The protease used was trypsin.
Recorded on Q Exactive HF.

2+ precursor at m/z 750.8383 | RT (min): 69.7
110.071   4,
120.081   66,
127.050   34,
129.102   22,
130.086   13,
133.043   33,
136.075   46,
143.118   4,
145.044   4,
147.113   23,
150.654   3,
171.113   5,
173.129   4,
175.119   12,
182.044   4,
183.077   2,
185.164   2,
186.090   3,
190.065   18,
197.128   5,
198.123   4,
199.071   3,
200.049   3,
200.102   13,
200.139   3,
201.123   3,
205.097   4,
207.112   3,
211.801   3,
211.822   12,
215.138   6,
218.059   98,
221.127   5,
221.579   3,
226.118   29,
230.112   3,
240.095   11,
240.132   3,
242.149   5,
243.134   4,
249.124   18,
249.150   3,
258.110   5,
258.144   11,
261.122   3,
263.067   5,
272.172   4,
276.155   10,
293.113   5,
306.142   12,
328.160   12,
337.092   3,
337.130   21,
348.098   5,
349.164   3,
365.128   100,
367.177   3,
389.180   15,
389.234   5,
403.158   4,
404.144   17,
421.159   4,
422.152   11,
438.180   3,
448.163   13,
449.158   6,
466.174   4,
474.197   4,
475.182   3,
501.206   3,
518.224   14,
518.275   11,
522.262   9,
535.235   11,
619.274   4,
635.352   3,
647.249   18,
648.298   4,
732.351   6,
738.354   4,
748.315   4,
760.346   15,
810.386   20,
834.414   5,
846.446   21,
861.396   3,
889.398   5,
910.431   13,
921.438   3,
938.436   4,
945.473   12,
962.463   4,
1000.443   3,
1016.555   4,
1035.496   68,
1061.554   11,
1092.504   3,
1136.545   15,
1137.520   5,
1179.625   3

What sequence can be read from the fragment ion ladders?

The neutral mass calculated from the precursor m/z 750.8383 and charge 2+ is 1499.662 Da.

y-ion ladder, read starting at the C-terminus, from H2O plus a proton (19.018):
y1 147.113: +128.095 = K
y2 276.155: +129.042 = E
y3 389.234: +113.079 = L/I
y4 518.275: +129.041 = E
y6 810.386: +292.111 = maybe E + Y; order not shown
y7 938.436: +128.050 = Q
y8 1035.496: +97.060 = P
y9 1136.545: +101.049 = T
Last y ion to MH+: 364.12 = residues left unassigned

b ladder as read from the N-terminus, with a proton (1.007) as the base:
b2 218.059: +217.052 = maybe C(+57.02) + G; order not shown
b3 365.128: +147.069 = F
b4 466.174: +101.046 = T

These singly charged ions give only part of the sequence: [217.052 Da]FTPQ[292.111 Da]ELEK. I and L are not distinguished.

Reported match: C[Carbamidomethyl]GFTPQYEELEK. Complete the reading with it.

C[Carbamidomethyl]G accounts for the 217.052 gap (calc. 217.052).
YE accounts for the 292.111 gap (calc. 292.106).
Peptide mass: 1499.660 Da (calculated).

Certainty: 0.99
Identified fragments: F immonium 120.08 | y1-H2O 129.10 | y1-NH3 130.09 | a1 133.04 | Y immonium 136.08 | y1 147.11 | a2 190.07 | int PQ-CO 198.12 | b2-H2O 200.05 | int GF 205.10 | int EL-CO 215.14 | b2 218.06 | int FT-CO 221.13 | int PQ 226.12 | int EL 243.13 | int FT 249.12 | y2-H2O 258.14 | y2 276.16 | int YE 293.11 | int GFT 306.14 | a3 337.13 | b3 365.13 | int PQY 389.18 | y3 389.23 | int YEE-H2O 404.14 | int YEE 422.15 | a4 438.18 | b4-H2O 448.16 | b4 466.17 | int PQYE 518.22 | y4 518.28 | int PQYEEL 760.35 | y6 810.39 | y7 938.44 | y8 1035.50 | y9 1136.55
Probably mixed in: AQQIVQSVIDSGEK, charge 2, m/z 751.40; its peaks: b2 200.10 | b3 328.16 | y5 535.24 | y8 834.41 | y9 962.46 | y10 1061.55